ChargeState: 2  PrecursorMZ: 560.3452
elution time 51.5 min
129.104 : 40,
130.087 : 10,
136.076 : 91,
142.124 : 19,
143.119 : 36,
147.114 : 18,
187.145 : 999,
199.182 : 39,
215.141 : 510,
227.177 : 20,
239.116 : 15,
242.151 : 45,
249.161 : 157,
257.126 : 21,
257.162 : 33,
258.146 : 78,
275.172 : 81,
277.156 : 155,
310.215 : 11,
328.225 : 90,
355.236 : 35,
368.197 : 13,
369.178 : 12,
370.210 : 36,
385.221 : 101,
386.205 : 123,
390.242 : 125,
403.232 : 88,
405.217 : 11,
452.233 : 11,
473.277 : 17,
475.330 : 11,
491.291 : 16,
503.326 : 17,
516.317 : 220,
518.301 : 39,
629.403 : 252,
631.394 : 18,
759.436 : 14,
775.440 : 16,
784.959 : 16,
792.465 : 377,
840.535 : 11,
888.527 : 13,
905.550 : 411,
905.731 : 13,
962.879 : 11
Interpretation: TLLYLLQQK - secure, 99%
Monoisotopic mass: 1118.6699 Da
Error: +5.3 ppm
From protein: Nuclear receptor-binding factor 2 (NRBF2, Q96F24)
Location: 140-148
Annotation: 147.11 = y1; 275.17 = y2; 403.23 = y3; 516.32 = y4; 629.40 = y5; 792.47 = y6; 905.55 = y7; 215.14 = b2; 328.23 = b3; 491.29 = b4; 129.10 = y1-H2O; 130.09 = y1-NH3; 257.16 = y2-H2O; 258.15 = y2-NH3; 385.22 = y3-H2O; 386.21 = y3-NH3; 775.44 = y6-NH3; 888.53 = y7-NH3; 310.22 = b3-H2O; 473.28 = b4-H2O; 187.15 = a2; 199.18 = internal LL-CO; 227.18 = internal LL; 242.15 = internal LQ; 249.16 = internal LY-CO; 257.13 = internal QQ; 277.16 = internal LY; 355.24 = internal LLQ; 370.21 = internal LQQ; 390.24 = internal LLY; 503.33 = internal LLYL; 518.30 = internal YLLQ; 136.08 = Y immonium

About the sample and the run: The sample is from Homo sapiens. Frag. method: HCD.